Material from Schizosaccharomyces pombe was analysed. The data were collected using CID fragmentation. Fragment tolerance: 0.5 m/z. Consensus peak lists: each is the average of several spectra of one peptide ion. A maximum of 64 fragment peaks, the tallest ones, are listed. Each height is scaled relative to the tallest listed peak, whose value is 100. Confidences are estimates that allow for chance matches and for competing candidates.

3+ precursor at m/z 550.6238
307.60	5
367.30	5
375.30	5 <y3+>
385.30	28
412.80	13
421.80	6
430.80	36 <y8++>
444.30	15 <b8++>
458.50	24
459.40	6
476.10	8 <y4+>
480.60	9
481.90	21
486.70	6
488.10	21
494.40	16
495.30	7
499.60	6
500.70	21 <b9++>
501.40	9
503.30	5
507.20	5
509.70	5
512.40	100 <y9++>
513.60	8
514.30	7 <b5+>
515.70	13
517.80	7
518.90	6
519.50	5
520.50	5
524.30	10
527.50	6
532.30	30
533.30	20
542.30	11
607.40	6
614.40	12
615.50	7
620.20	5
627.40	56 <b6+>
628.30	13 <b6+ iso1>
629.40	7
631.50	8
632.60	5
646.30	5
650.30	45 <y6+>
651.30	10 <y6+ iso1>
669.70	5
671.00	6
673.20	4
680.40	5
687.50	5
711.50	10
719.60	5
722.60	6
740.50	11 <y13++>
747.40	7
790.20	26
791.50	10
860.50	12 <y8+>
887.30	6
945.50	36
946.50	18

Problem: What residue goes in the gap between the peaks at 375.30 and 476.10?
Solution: The peaks are 100.80 apart, matching threonine (T) with residue mass 101.05.

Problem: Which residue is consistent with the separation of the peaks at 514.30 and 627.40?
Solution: The two peaks differ by 113.10; this matches leucine or isoleucine (L/I), residue mass 113.08.

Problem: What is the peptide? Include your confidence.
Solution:
1. VAPM(+15.99)VLYPISSTEAR | confident, 99%

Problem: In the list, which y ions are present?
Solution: y3, y4, y6, y8, y9 and y13.

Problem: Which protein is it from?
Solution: Squalene epoxidase erg1 (erg1, Q9C1W3), residues 211 to 225.